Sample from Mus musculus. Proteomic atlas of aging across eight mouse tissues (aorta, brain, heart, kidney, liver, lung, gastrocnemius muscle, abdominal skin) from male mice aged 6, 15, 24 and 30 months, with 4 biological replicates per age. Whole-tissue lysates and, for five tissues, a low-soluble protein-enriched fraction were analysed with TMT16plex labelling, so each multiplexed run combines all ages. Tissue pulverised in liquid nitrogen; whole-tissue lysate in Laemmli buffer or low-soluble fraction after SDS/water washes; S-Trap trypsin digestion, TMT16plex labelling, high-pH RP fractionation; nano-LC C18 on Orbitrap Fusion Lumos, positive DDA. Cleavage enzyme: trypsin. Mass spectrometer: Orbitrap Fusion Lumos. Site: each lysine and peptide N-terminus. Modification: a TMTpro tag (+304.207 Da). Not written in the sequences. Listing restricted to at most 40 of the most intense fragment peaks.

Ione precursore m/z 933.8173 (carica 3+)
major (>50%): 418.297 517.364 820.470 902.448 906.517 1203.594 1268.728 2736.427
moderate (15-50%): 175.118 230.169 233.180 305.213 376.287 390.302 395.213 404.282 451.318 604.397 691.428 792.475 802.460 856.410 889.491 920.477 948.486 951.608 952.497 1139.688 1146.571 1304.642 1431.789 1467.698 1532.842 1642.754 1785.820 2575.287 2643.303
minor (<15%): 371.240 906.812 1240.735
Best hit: VKDSTEYTGPESYVAEM[Oxidation]IR
Est. probability: 0.90
Theoretical neutral mass: 2798.4294 Da
Cleavages seen: 7 of 18
Protein's organism: Mus musculus
Observed mass: 2798.430 Da
Order not fixed by the main ion series: K2-D3, S4-T5, G9-I18
Fragment matches: 175.118: y1; 305.213: whole tag; 371.240: y3-CH4SO; 376.287: a1; 404.282: b1; 920.477: y8-CH4SO; 951.608: b3; 1139.688: b5; 1146.571: y10-CH4SO; 1203.594: y11-CH4SO; 1240.735: a6; 1268.728: b6; 1304.642: b18-NH3++; 1431.789: b7; 1467.698: y13-CH4SO; 1532.842: b8